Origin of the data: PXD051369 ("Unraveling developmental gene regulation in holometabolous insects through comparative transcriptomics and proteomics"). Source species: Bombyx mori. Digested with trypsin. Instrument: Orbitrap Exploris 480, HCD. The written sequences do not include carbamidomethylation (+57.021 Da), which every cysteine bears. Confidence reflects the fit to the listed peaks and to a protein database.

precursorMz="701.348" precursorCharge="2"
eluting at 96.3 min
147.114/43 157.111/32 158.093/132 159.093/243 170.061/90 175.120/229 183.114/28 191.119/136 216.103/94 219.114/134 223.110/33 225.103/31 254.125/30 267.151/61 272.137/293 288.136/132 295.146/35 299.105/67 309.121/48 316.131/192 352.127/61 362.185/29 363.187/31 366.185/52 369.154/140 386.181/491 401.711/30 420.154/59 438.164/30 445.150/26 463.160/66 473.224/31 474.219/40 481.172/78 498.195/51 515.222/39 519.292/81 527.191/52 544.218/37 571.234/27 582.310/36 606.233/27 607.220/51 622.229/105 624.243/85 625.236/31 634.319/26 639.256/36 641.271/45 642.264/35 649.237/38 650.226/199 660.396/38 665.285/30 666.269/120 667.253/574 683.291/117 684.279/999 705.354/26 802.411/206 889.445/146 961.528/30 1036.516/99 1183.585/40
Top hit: AFFFSPADTGVSR
Reliability: 99%
Mods: none; Matched intensity: 21%; Cleavages seen: 8 of 12; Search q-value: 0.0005; Residues whose order the peaks leave open: A1-F2, T9-S12
Ion assignments:
mz,ion
157.111,y1-H2O
158.093,y1-NH3
175.120,y1
191.119,a2
219.114,b2
366.185,b3
401.711,y8(2+)
519.292,y5
634.319,y6
705.354,y7
802.411,y8
889.445,y9
1036.516,y10
1183.585,y11